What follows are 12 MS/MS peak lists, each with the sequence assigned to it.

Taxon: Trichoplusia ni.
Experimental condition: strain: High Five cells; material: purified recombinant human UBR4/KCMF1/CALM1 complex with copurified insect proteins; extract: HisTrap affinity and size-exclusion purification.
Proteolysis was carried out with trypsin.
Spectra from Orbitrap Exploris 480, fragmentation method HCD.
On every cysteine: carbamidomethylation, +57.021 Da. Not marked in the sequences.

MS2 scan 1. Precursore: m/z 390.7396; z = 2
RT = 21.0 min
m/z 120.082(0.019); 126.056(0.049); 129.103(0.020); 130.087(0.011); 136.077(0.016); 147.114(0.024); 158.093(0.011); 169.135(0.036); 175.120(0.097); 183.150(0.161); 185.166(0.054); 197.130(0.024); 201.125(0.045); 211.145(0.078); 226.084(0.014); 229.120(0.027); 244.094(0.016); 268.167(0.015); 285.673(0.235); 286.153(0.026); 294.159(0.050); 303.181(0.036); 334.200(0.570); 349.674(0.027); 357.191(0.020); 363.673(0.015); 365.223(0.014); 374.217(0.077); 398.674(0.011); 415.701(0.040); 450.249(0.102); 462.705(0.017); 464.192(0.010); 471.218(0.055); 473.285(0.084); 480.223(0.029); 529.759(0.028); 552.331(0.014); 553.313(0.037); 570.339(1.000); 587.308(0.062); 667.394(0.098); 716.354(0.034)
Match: IPPVAQR
Conf.: 99%
Calculated monoisotopic mass: 779.4654 Da | Neutral mass: 779.465 Da | Order not shown by the fragments: none
Peak assignments: {"y1-NH3": 158.093, "internal PV-CO": 169.135, "y1": 175.120, "a2": 183.150, "internal PV": 197.130, "b2": 211.145, "internal PVA": 268.167, "y5++": 285.673, "y2-NH3": 286.153, "y2": 303.181, "y6++": 334.200, "y3-NH3": 357.191, "internal PPVA": 365.223, "y3": 374.217, "y4": 473.285, "y5-NH3": 553.313, "y5": 570.339, "y6": 667.394}

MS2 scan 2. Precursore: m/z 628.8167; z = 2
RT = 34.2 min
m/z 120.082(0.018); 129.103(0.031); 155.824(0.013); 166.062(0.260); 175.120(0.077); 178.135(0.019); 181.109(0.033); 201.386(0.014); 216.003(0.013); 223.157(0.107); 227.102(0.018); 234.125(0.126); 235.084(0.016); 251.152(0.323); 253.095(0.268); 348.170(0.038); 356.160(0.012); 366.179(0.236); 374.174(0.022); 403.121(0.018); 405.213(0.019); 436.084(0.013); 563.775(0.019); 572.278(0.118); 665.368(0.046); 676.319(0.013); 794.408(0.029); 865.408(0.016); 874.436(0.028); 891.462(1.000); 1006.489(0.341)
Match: IHDPEFLTER
Conf.: 99%
Calculated monoisotopic mass: 1255.6197 Da | Neutral mass: 1255.619 Da | Order not shown by the fragments: F6-L7, T8-E9
Peak assignments: {"Imm-F": 120.082, "y1": 175.120, "a2": 223.157, "internal PE": 227.102, "b2": 251.152, "internal HD": 253.095, "b3-H2O": 348.170, "internal PEF-H2O": 356.160, "b3": 366.179, "internal PEF": 374.174, "y3": 405.213, "y9++": 572.278, "y5": 665.368, "y6": 794.408, "y7-NH3": 874.436, "y7": 891.462, "y8": 1006.489}

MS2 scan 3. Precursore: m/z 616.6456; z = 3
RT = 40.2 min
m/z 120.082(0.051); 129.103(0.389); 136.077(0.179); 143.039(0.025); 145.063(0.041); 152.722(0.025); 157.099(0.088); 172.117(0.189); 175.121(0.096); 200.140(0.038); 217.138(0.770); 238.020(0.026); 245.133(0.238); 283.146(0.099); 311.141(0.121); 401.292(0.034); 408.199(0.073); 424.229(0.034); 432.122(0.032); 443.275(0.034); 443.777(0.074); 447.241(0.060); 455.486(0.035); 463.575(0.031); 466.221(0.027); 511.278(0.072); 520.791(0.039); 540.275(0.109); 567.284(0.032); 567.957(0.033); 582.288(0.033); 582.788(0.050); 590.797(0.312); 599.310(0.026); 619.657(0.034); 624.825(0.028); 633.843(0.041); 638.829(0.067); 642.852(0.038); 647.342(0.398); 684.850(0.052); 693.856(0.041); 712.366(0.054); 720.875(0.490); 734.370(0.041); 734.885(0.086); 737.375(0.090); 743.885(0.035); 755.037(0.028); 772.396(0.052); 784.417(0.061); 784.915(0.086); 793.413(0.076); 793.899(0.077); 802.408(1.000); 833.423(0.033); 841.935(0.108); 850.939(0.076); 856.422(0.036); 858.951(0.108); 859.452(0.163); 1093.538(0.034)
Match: MIYFLTGERPEHAAGR
Conf.: 99%
Calculated monoisotopic mass: 1846.9148 Da | Neutral mass: 1846.915 Da | Order not shown by the fragments: G7-E8, P10-E11, H12-G15
Peak assignments: {"Imm-F": 120.082, "Imm-Y": 136.077, "y1": 175.121, "a2": 217.138, "b2": 245.133, "internal YF-CO": 283.146, "internal YF": 311.141, "b3": 408.199, "internal IYF": 424.229, "y8++": 447.241, "y5": 511.278, "y10++": 540.275, "y11-NH3++": 582.288, "y11++": 590.797, "y12-NH3++": 638.829, "y12++": 647.342, "y13-NH3++": 712.366, "y13++": 720.875, "y7": 737.375, "y14-NH3++": 793.899, "y14++": 802.408, "y15++": 858.951, "y15++ isotope": 859.452}

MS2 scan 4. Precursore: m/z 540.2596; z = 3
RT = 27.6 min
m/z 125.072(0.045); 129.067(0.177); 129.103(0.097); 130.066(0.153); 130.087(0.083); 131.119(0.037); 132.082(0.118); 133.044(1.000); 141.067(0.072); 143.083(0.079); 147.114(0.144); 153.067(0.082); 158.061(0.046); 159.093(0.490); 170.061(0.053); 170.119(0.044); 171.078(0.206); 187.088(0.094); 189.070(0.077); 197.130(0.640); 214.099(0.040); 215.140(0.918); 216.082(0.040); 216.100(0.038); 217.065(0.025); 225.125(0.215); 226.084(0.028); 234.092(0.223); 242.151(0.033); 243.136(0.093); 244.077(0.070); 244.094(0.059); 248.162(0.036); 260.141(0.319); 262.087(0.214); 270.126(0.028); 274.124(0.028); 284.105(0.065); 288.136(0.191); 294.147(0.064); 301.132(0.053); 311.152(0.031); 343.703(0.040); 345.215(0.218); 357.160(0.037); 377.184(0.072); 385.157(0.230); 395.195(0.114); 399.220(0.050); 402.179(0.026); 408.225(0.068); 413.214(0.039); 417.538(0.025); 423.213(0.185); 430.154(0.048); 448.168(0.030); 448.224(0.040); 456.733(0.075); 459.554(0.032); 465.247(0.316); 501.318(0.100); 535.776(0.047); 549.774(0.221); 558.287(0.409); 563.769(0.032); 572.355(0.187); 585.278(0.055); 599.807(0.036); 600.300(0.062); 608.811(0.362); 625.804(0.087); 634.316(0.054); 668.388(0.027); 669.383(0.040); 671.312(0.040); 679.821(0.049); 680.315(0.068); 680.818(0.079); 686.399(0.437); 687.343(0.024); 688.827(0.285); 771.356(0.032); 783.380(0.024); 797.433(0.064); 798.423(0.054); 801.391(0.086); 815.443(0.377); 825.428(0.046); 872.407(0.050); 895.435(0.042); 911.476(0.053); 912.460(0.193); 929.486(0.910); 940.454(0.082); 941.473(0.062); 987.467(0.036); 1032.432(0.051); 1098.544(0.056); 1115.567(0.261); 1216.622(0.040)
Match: ELCTWNENARPTK
Conf.: 99%
Calculated monoisotopic mass: 1617.7569 Da | Neutral mass: 1617.757 Da | Order not shown by the fragments: E1-L2
Peak assignments: {"y1-H2O": 129.103, "y1-NH3": 130.087, "Imm-C(cam)": 133.044, "y1": 147.114, "Imm-W": 159.093, "a2": 215.140, "internal NE-CO": 216.100, "b2-H2O": 225.125, "internal NE-H2O": 226.084, "internal CT-CO": 234.092, "b2": 243.136, "internal CT-H2O": 244.077, "internal NE": 244.094, "y2": 248.162, "internal TW-CO": 260.141, "internal CT": 262.087, "internal TW-H2O": 270.126, "internal LC": 274.124, "internal TW": 288.136, "internal WN": 301.132, "y6++": 343.703, "y3": 345.215, "b3-H2O": 385.157, "y7-H2O++": 399.220, "internal TWN": 402.179, "y7++": 408.225, "internal CTW": 448.168, "y8-NH3++": 456.733, "y11+++": 459.554, "y8++": 465.247, "y4": 501.318, "y9-NH3++": 549.774, "y9++": 558.287, "y5": 572.355, "y10-H2O++": 599.807, "y10-NH3++": 600.300, "y10++": 608.811, "y6-H2O": 668.388, "y11-H2O++": 679.821, "y11-NH3++": 680.315, "y11-NH3++ isotope": 680.818, "y6": 686.399, "y11++": 688.827, "y7-H2O": 797.433, "y7-NH3": 798.423, "y7": 815.443, "y8-H2O": 911.476, "y8-NH3": 912.460, "y8": 929.486, "y9-NH3": 1098.544, "y9": 1115.567, "y10": 1216.622}

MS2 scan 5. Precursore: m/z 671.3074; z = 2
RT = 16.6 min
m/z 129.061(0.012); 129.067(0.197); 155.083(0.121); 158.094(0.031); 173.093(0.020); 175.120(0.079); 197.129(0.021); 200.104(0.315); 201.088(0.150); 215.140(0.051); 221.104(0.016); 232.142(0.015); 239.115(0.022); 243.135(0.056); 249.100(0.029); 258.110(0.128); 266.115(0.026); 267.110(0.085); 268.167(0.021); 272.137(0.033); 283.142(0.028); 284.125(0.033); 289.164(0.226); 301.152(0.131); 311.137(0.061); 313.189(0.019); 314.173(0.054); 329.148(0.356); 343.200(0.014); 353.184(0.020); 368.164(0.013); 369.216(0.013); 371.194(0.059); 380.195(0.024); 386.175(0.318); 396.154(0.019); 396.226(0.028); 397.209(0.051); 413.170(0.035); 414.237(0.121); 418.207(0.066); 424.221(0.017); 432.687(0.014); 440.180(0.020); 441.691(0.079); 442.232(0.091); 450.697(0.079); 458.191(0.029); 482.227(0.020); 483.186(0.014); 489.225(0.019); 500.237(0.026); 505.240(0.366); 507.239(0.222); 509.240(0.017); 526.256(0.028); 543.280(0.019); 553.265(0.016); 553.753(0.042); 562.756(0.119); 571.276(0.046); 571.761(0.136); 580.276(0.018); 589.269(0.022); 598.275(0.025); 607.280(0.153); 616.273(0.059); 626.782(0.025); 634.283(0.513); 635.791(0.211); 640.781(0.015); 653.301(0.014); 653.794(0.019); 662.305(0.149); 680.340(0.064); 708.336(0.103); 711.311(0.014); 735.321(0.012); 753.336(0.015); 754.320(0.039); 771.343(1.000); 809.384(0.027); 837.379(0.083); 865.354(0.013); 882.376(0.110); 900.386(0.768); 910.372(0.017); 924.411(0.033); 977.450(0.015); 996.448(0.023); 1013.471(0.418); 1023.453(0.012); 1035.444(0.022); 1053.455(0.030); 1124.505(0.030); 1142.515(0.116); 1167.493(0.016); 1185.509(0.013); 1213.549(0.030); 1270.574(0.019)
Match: AGAELEHESEGGR
Conf.: 99%
Calculated monoisotopic mass: 1340.5957 Da | Neutral mass: 1340.600 Da | Order not shown by the fragments: none
Peak assignments: {"b2": 129.067, "y1-NH3": 158.094, "internal AE-CO": 173.093, "y1": 175.120, "b3": 200.104, "internal AE": 201.088, "internal EL-CO": 215.140, "y2": 232.142, "internal EH-CO": 239.115, "internal EL": 243.135, "internal EH-H2O": 249.100, "internal GAE": 258.110, "internal EH": 267.110, "y3-NH3": 272.137, "y3": 289.164, "a4": 301.152, "b4-H2O": 311.137, "internal AEL": 314.173, "b4": 329.148, "internal GAEL": 371.194, "internal LEH": 380.195, "y7++": 386.175, "internal EHE": 396.154, "a5": 414.237, "y4": 418.207, "b5-H2O": 424.221, "y8-H2O++": 441.691, "b5": 442.232, "y8++": 450.697, "internal EHES": 483.186, "y5": 505.240, "y9++": 507.239, "internal ELEH": 509.240, "a6": 543.280, "b6-H2O": 553.265, "y10-H2O++": 562.756, "b6": 571.276, "y10++": 571.761, "y11-H2O++": 598.275, "y11++": 607.280, "y6-H2O": 616.273, "y12-H2O++": 626.782, "y6": 634.283, "y12++": 635.791, "parent-H2O++": 662.305, "a7": 680.340, "b7": 708.336, "y7-H2O": 753.336, "y7-NH3": 754.320, "y7": 771.343, "a8": 809.384, "b8": 837.379, "y8-H2O": 882.376, "y8": 900.386, "b9": 924.411, "y9-NH3": 996.448, "y9": 1013.471, "b10-H2O": 1035.444, "b10": 1053.455, "y10-H2O": 1124.505, "y10": 1142.515, "b12": 1167.493, "y11": 1213.549, "y12": 1270.574}

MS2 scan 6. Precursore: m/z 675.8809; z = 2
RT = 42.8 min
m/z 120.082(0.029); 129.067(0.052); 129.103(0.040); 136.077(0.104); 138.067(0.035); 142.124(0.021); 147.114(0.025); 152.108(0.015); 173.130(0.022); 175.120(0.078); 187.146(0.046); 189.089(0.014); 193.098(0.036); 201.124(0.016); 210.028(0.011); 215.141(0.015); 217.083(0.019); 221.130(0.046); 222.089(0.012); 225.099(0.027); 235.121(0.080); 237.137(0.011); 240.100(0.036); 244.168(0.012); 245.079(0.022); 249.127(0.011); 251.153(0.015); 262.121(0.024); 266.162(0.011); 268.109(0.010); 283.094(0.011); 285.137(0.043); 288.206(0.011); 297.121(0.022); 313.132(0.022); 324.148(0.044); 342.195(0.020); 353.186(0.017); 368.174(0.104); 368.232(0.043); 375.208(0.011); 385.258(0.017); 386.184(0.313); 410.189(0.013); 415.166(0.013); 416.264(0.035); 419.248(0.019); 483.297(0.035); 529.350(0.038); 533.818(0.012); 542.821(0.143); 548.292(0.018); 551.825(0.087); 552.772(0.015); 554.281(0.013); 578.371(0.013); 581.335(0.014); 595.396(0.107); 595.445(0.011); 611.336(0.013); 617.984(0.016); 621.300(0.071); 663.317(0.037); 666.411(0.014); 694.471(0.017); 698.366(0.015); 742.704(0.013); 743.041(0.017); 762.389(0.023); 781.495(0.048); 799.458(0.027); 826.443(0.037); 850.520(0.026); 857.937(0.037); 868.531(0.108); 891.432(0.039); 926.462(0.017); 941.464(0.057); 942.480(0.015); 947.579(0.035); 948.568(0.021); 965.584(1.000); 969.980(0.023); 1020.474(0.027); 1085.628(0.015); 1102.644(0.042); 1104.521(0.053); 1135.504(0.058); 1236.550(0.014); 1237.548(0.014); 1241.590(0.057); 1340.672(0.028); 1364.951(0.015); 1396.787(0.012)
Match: TFHPSSVPLPLR
Conf.: 99%
Calculated monoisotopic mass: 1349.7456 Da | Neutral mass: 1349.747 Da | Order not shown by the fragments: T1-F2, P8-L9
Peak assignments: {"Imm-F": 120.082, "y1": 175.120, "a2": 221.130, "internal HP": 235.121, "b2": 249.127, "internal FH": 285.137, "y2": 288.206, "b3-H2O": 368.174, "y3-NH3": 368.232, "y3": 385.258, "b3": 386.184, "y9++": 483.297, "y10-H2O++": 542.821, "y10++": 551.825, "y5-NH3": 578.371, "internal PSSVPL": 581.335, "y5": 595.396, "y6": 694.471, "y7": 781.495, "y8-H2O": 850.520, "y8": 868.531, "y9-H2O": 947.579, "y9": 965.584, "y10": 1102.644}

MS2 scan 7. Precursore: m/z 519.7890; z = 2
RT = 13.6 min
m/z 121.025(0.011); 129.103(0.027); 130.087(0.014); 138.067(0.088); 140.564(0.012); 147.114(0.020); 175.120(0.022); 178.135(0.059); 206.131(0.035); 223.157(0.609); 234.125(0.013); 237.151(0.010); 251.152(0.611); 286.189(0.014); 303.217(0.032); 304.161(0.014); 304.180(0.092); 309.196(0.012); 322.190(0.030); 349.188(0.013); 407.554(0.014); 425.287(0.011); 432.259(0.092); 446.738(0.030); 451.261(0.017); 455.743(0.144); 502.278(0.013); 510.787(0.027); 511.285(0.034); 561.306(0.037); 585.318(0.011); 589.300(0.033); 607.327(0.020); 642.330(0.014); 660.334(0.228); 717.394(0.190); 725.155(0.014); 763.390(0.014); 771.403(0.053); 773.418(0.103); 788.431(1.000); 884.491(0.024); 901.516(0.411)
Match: HLAGVEERK
Conf.: 99%
Calculated monoisotopic mass: 1037.5618 Da | Neutral mass: 1037.563 Da | Order not shown by the fragments: G4-V5
Peak assignments: {"y1-H2O": 129.103, "y1-NH3": 130.087, "y1": 147.114, "a2": 223.157, "b2": 251.152, "y2-NH3": 286.189, "y2": 303.217, "b3-H2O": 304.180, "b3": 322.190, "y3": 432.259, "b8++": 446.738, "y8++": 451.261, "parent-H2O++": 510.787, "parent-H2O++ isotope": 511.285, "y4": 561.306, "b6": 607.327, "y6": 717.394, "y7-NH3": 771.403, "y7": 788.431, "y8-NH3": 884.491, "y8": 901.516}

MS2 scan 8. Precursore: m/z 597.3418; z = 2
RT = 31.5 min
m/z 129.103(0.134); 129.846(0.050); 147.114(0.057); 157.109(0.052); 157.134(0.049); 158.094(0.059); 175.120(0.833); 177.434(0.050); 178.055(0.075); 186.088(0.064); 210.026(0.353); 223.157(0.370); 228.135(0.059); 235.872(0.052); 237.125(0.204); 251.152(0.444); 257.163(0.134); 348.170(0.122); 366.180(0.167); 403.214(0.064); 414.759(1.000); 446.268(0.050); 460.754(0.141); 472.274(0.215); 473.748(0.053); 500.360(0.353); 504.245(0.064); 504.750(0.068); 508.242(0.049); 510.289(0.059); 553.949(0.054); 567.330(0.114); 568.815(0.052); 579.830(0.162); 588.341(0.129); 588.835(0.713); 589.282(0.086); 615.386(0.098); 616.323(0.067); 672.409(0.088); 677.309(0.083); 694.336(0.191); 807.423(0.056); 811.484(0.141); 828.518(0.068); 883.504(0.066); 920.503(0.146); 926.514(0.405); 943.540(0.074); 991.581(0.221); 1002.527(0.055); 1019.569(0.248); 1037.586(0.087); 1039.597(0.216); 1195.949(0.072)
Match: HLDGRDLLVR
Conf.: 99%
Calculated monoisotopic mass: 1192.6677 Da | Neutral mass: 1192.669 Da | Order not shown by the fragments: H1-L2, G4-R5
Peak assignments: {"y1-H2O": 157.109, "y1-NH3": 158.094, "y1": 175.120, "a2": 223.157, "b2": 251.152, "y2-NH3": 257.163, "b3-H2O": 348.170, "b3": 366.180, "y7++": 414.759, "b8++": 460.754, "y8++": 472.274, "y4": 500.360, "b9++": 510.289, "parent-H2O++": 588.341, "parent-NH3++": 588.835, "y5": 615.386, "b6-NH3": 677.309, "b6": 694.336, "b7": 807.423, "y7-NH3": 811.484, "y7": 828.518, "b8": 920.503, "y8-NH3": 926.514, "y8": 943.540, "a9": 991.581, "b9": 1019.569, "y9-NH3": 1039.597}

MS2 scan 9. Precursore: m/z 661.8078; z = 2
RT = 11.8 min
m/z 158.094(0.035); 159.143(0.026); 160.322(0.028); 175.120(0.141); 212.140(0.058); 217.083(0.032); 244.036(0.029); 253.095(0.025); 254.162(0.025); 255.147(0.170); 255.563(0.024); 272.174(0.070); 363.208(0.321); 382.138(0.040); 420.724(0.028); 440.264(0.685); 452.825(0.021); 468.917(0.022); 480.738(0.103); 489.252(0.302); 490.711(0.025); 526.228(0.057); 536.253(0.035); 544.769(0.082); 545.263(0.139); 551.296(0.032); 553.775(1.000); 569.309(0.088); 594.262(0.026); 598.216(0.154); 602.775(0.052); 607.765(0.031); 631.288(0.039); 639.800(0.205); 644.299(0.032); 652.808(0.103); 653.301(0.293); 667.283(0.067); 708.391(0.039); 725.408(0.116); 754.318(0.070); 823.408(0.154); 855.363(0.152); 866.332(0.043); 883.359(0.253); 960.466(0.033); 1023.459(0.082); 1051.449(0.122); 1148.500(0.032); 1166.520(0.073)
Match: TDEHDREPAPR
Conf.: 99%
Calculated monoisotopic mass: 1321.6011 Da | Neutral mass: 1321.601 Da | Order not shown by the fragments: T1-D2
Peak assignments: {"y1-NH3": 158.094, "y1": 175.120, "b2": 217.083, "internal HD": 253.095, "y2-H2O": 254.162, "y2-NH3": 255.147, "y2": 272.174, "y6++": 363.208, "internal DEH": 382.138, "y7++": 420.724, "y4": 440.264, "y8-NH3++": 480.738, "y8++": 489.252, "b8++": 490.711, "b9++": 526.228, "y9-H2O++": 544.769, "y9-NH3++": 545.263, "y5-H2O": 551.296, "y9++": 553.775, "y5": 569.309, "b5": 598.216, "y10-NH3++": 602.775, "parent-H2O++": 652.808, "parent-NH3++": 653.301, "y6": 725.408, "b6": 754.318, "y7-NH3": 823.408, "a7": 855.363, "b7-NH3": 866.332, "b7": 883.359, "y8-NH3": 960.466, "a9": 1023.459, "b9": 1051.449, "b10": 1148.500}

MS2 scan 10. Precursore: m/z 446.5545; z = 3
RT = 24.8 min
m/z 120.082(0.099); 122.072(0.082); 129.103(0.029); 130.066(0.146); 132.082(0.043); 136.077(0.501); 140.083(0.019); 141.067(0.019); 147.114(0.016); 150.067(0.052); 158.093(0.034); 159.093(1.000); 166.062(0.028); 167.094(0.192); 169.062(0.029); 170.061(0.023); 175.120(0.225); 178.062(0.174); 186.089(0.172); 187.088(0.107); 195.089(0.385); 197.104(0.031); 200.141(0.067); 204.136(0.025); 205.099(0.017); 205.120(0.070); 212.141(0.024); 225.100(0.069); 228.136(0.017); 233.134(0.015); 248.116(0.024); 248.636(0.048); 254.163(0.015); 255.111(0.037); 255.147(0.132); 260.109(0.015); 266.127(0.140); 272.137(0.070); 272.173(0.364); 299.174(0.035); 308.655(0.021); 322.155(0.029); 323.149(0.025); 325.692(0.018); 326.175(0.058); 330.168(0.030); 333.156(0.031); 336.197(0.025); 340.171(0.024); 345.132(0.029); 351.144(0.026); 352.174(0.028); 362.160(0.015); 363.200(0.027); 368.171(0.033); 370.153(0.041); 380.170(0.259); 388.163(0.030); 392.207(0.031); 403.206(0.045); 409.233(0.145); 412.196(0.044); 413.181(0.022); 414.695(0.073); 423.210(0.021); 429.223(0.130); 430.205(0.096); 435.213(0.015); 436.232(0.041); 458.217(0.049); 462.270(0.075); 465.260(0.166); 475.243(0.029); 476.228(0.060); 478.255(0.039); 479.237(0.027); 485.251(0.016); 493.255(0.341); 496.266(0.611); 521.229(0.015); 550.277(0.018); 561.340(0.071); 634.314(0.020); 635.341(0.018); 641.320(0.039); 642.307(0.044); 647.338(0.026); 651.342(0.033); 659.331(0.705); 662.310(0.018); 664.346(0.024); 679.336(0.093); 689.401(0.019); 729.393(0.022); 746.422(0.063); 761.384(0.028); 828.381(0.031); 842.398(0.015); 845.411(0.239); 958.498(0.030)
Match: GHANIWYSHPR
Conf.: 99%
Calculated monoisotopic mass: 1336.6425 Da | Neutral mass: 1336.642 Da | Order not shown by the fragments: G1-H2
Peak assignments: {"Imm-Y": 136.077, "y1-NH3": 158.093, "Imm-W": 159.093, "a2": 167.094, "y1": 175.120, "internal AN": 186.089, "b2": 195.089, "internal SH-CO": 197.104, "internal NI-CO": 200.141, "y3++": 205.120, "internal SH": 225.100, "internal NI": 228.136, "b3-H2O": 248.116, "y4++": 248.636, "y2-H2O": 254.163, "y2-NH3": 255.147, "b3": 266.127, "y2": 272.173, "internal ANI": 299.174, "internal SHP": 322.155, "internal HAN": 323.149, "y5++": 330.168, "b6++": 340.171, "a4": 352.174, "b4-H2O": 362.160, "internal YSH-H2O": 370.153, "b4": 380.170, "internal YSH": 388.163, "y3-NH3": 392.207, "y3": 409.233, "y6-NH3++": 414.695, "y6++": 423.210, "internal HANI": 436.232, "a5": 465.260, "b5-H2O": 475.243, "b5-NH3": 476.228, "y4-H2O": 478.255, "y4-NH3": 479.237, "internal ANIW": 485.251, "b5": 493.255, "y4": 496.266, "y5-H2O": 641.320, "y5-NH3": 642.307, "a6": 651.342, "y5": 659.331, "b6-NH3": 662.310, "b6": 679.336, "y6-NH3": 828.381, "b7": 842.398, "y6": 845.411, "y7": 958.498}

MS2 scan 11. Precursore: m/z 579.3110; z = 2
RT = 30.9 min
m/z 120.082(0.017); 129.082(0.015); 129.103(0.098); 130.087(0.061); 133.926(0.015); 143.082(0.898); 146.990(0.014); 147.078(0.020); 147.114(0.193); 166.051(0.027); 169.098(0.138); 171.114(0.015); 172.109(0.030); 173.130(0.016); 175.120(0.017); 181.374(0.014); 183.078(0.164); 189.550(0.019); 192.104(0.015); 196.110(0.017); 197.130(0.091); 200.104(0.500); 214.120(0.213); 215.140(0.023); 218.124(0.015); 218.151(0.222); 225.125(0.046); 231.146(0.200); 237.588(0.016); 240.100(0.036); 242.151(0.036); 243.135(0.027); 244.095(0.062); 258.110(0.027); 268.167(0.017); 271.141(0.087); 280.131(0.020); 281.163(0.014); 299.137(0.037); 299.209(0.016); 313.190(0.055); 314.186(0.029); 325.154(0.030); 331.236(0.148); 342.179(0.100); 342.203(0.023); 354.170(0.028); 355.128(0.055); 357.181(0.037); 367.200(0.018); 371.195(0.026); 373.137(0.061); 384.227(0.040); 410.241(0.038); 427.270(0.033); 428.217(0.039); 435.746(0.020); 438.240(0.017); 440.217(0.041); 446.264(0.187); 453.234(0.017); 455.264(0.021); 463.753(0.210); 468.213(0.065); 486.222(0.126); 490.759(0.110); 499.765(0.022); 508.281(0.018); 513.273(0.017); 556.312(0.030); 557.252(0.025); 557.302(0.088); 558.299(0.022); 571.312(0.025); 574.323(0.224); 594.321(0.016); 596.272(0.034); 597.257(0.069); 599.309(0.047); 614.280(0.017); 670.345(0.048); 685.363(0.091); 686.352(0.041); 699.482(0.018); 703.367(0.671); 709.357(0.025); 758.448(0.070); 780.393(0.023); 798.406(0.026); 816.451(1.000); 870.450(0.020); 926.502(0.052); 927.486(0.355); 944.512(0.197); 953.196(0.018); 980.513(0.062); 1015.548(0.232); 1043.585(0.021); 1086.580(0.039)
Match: AAAQLEQDLAK
Conf.: 99%
Calculated monoisotopic mass: 1156.6088 Da | Neutral mass: 1156.607 Da | Order not shown by the fragments: none
Peak assignments: {"y1-H2O": 129.103, "y1-NH3": 130.087, "b2": 143.082, "y1": 147.114, "internal AQ-CO": 172.109, "b3-H2O": 196.110, "internal AQ": 200.104, "b3": 214.120, "internal LE-CO": 215.140, "y2": 218.151, "internal LE-H2O": 225.125, "internal EQ-H2O": 240.100, "internal QL": 242.151, "internal LE": 243.135, "internal QD": 244.095, "internal EQ": 258.110, "internal AAQ": 271.141, "internal AQL": 313.190, "a4": 314.186, "b4-NH3": 325.154, "y3": 331.236, "b4": 342.179, "internal EQD-H2O": 355.128, "internal QDL": 357.181, "internal QLE": 371.195, "internal EQD": 373.137, "internal AAQL": 384.227, "a5": 427.270, "internal QDLA": 428.217, "b5-NH3": 438.240, "y4": 446.264, "b5": 455.264, "y8-H2O++": 463.753, "internal LEQD": 486.222, "y9-NH3++": 499.765, "y9++": 508.281, "y5-H2O": 556.312, "y5": 574.323, "y6-H2O": 685.363, "y6": 703.367, "y7": 816.451, "y8-H2O": 926.502, "y8-NH3": 927.486, "y8": 944.512, "y9": 1015.548, "y10": 1086.580}

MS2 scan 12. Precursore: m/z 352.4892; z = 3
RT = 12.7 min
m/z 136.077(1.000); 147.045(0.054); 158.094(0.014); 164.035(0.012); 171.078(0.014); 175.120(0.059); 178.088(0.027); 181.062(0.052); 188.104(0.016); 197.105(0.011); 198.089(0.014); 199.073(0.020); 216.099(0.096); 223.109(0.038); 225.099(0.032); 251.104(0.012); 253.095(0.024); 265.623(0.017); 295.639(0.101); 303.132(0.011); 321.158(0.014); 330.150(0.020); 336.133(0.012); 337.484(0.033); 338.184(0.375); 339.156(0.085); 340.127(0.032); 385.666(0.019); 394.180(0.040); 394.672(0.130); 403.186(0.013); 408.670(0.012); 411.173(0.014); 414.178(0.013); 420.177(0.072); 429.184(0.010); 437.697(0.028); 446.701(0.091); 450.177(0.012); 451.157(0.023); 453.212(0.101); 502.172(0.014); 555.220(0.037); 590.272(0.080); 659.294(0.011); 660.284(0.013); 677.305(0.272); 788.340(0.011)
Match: YSQSHDYR
Conf.: 99%
Calculated monoisotopic mass: 1054.4468 Da | Neutral mass: 1054.446 Da | Order not shown by the fragments: none
Peak assignments: {"Imm-Y": 136.077, "y1-NH3": 158.094, "y1": 175.120, "internal SQ-CO": 188.104, "internal SH-CO": 197.105, "internal SQ-H2O": 198.089, "internal SQ": 216.099, "a2": 223.109, "internal SH": 225.099, "b2": 251.104, "internal HD": 253.095, "y4++": 295.639, "internal SQS": 303.132, "y2-NH3": 321.158, "y5-H2O++": 330.150, "y2": 338.184, "y5++": 339.156, "internal SHD": 340.127, "y6-H2O++": 394.180, "y6-NH3++": 394.672, "y6++": 403.186, "y7-H2O++": 437.697, "y7++": 446.701, "y3": 453.212, "y4": 590.272, "y5-H2O": 659.294, "y5-NH3": 660.284, "y5": 677.305, "y6-NH3": 788.340}